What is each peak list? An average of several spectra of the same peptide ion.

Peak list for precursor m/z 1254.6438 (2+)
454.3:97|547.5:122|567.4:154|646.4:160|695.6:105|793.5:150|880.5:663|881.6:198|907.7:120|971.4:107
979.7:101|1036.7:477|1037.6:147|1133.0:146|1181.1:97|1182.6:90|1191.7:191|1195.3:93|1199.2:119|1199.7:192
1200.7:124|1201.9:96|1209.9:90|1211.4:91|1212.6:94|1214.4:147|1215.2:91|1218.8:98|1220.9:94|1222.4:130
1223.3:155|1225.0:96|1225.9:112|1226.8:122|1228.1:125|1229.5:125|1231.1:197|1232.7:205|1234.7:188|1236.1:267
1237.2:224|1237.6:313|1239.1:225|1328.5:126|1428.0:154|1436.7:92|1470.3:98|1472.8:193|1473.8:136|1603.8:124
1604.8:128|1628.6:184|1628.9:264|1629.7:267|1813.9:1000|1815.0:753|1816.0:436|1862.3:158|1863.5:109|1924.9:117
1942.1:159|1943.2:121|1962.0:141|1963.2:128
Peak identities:
646.4  y5
793.5  y6
880.5  y7
1036.7  y9
1199.7  y10
1603.8  y13
1813.9  y15
907.7  y15++
1942.1  y16
454.3  b5
567.4  b6
695.6  b7
1472.8  b13
1628.9  b15
1962.0  b18
1182.6  y10-NH3
1924.9  y16-NH3
881.6  y7 13C
1037.6  y9 13C
1200.7  y10 13C
1473.8  b13 13C
1604.8  y13 13C
1815.0  y15 13C
1943.2  y16 13C
1963.2  b18 13C
First choice: GIIAVLQPIM[Oxidation]QEYGVSFVNEER
Confidence: almost certain
Modifications: oxidation on M10
Calculated mass: 2507.2730 Da
Species: Rattus norvegicus
Residues the ladder does not order: G1-V5, P8-I9, M10-E12, G14-V15, N19-R22

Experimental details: Sample origin: Rattus norvegicus. The fragments were produced by CID. Fragment masses are of low resolution, good to about 0.5 m/z.